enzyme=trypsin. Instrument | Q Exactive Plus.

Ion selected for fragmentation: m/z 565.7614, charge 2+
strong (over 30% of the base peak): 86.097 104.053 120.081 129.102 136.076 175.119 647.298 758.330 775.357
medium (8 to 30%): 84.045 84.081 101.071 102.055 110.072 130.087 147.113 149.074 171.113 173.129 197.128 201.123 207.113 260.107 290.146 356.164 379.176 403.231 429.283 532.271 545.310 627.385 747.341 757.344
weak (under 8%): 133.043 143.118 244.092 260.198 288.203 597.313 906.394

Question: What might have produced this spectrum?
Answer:
1. [Gln->pyro-Glu]-QLMQDELDR: confident

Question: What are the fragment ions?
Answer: [(175.119, "y1"), (290.146, "y2"), (403.231, "y3"), (532.271, "y4"), (647.298, "y5"), (775.357, "y6"), (906.394, "y7"), (356.164, "b3"), (757.344, "y6-H2O"), (758.330, "y6-NH3"), (379.176, "y6-H2O^2"), (207.113, "b2-H2O"), (84.045, "a1"), (197.128, "a2"), (244.092, "int QD"), (260.107, "int MQ"), (86.097, "imm(L/I)"), (101.071, "imm(Q)"), (102.055, "imm(E)"), (104.053, "imm(M)")]

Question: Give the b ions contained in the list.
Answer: b3.

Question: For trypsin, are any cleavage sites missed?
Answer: No.

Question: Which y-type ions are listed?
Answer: y1, y2, y3, y4, y5, y6 and y7.

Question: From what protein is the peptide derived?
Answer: Unconventional myosin-Va (Myo5a, Q99104), residues 1170 to 1178.